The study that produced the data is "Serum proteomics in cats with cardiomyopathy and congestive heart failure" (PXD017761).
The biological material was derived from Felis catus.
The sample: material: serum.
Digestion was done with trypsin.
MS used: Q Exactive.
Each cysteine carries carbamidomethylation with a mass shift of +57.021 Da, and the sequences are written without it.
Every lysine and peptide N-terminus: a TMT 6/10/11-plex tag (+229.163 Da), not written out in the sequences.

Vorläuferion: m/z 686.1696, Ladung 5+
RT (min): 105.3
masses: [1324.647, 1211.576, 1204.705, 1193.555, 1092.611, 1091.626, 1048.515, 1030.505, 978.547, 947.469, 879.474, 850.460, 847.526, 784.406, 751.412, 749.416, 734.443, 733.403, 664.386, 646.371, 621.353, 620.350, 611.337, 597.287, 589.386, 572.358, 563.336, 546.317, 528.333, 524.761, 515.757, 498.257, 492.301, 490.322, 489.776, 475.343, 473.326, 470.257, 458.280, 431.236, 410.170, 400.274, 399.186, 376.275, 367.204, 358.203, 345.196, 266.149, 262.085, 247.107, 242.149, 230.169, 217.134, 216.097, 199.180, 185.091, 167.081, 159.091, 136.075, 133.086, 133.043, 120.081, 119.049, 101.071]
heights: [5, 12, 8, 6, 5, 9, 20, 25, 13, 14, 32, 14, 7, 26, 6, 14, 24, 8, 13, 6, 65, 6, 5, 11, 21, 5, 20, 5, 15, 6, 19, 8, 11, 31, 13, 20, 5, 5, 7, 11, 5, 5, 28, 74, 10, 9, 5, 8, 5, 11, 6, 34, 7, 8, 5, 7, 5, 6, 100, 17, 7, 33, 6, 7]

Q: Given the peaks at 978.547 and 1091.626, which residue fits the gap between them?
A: The difference is 113.079, which corresponds to leucine or isoleucine (L/I), residue mass 113.084.

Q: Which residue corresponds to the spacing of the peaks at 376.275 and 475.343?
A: The step is 99.068; valine (V) has residue mass 99.068 and matches it.

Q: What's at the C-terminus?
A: K = lysine.

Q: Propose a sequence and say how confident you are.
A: YVATSQVLLPSVDVLQGSDDFLTCNVK
Confidence in the match: confident

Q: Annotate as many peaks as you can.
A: 376.28 y1+, 475.34 y2+, 589.39 y3+, 749.42 y4+, 850.46 y5+, 492.30 b2+, 563.34 b3+, 664.39 b4+, 751.41 b5+, 879.47 b6+, 978.55 b7+, 1091.63 b8+, 1204.71 b9+, 572.36 y3-NH3+, 1092.61 y7-H2O+, 646.37 b4-H2O+, 733.40 b5-H2O+, 167.08 int. PS-H2O, 185.09 int. PS, 216.10 int. SQ, 242.15 int. LQ, 262.09 int. TC, 399.19 int. PSVD, 498.26 int. PSVDV, 611.34 int. PSVDVL, 101.07 immonium Q, 120.08 immonium F, 133.04 immonium C(cam), 136.08 immonium Y, 230.17 tag ion

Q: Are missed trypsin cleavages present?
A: None.

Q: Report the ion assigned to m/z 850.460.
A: Assignment for m/z 850.460: y5+, i.e. the last 5 residues (TCNVK), charge 1+.